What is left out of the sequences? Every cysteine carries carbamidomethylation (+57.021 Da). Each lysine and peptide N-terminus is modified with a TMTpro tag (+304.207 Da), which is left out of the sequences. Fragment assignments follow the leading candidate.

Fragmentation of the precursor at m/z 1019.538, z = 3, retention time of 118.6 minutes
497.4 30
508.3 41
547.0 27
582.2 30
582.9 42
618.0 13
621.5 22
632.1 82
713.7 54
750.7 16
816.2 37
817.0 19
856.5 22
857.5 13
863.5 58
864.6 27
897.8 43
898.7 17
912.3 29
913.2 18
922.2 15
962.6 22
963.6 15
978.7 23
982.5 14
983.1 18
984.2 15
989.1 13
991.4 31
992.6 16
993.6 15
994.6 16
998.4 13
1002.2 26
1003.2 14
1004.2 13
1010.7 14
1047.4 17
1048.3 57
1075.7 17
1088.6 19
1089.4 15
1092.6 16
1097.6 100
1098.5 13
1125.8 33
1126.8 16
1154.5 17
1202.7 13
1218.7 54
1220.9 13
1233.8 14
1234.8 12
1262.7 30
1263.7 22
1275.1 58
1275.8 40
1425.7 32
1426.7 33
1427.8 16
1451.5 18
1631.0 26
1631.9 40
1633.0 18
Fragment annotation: b18^2 at 1097.6, b9^2 at 632.1, y5 at 863.5, b21^2 at 1275.1, b17^2 at 1048.3, b10^2 at 713.7, b20^2 at 1218.7, y14^2 at 897.8, y2 at 508.3, y13 at 1631.9, y13^2 at 816.2, b10 iso1 at 1426.7, b10 at 1425.7, b16^2 at 991.4, b9 at 1262.7, b6^2 at 497.4, b8^2 at 582.2, y5 iso1 at 864.6, b7^2 at 547.0, y3 at 621.5, b9 iso1 at 1263.7, y6 at 962.6, b5 at 856.5, b18-H2O^2 at 1088.6, y13 iso1 at 1633.0, y16^2 at 983.1, b19^2 at 1154.5, y7 at 1075.7, b7 at 1092.6, y6 iso1 at 963.6, b16-H2O^2 at 982.5, y9 at 1233.8, b5 iso1 at 857.5, y9 iso1 at 1234.8
Ranking:
* YESGDHVAVYPAN[Deamidated]DSALVNQLGK: moderate, 80%
Measured neutral mass: 3055.592 Da

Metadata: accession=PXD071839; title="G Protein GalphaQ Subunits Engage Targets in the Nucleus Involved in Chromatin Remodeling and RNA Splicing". The biological source of the sample is Homo sapiens. Conditions of this sample: strain: HEK293A; material: cells; extract: streptavidin pulldown of biotinylated proteins; multiplexed conditions: Galphaq(Q209L)-TurboID, Galphaq(wild type)-TurboID, TurboID-CaaX control. Digestion protease: trypsin. Setup: Orbitrap Fusion, CID. Fragment m/z values are accurate only to about 0.5.